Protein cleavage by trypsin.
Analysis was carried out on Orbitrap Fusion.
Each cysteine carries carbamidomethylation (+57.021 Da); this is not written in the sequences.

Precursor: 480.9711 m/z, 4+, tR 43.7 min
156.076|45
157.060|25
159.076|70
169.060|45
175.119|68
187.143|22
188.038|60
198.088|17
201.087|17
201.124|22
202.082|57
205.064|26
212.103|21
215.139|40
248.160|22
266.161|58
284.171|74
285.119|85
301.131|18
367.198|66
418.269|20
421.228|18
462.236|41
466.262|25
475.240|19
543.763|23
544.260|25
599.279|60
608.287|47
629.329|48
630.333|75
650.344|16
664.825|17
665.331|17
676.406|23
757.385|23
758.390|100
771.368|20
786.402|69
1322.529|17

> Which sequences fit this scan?
1) GM[+15.9949]SAETLEYHHDLHHK (confidence 99%)

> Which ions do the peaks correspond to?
{"y2": 284.171, "y3": 421.228, "y6": 786.402, "y7 2+": 462.236, "y8 2+": 543.763, "y9 2+": 608.287, "y10 2+": 664.825, "b2": 205.064, "y2-H2O": 266.161, "y9-H2O 2+": 599.279, "y12-NH3 2+": 771.368, "y8 2+ 13C": 544.260, "y10 2+ 13C": 665.331}

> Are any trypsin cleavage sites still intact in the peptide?
The peptide contains none.

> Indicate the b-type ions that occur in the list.
b2.

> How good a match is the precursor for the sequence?
The error is -1.6 ppm, given a calculated m/z of 480.9719.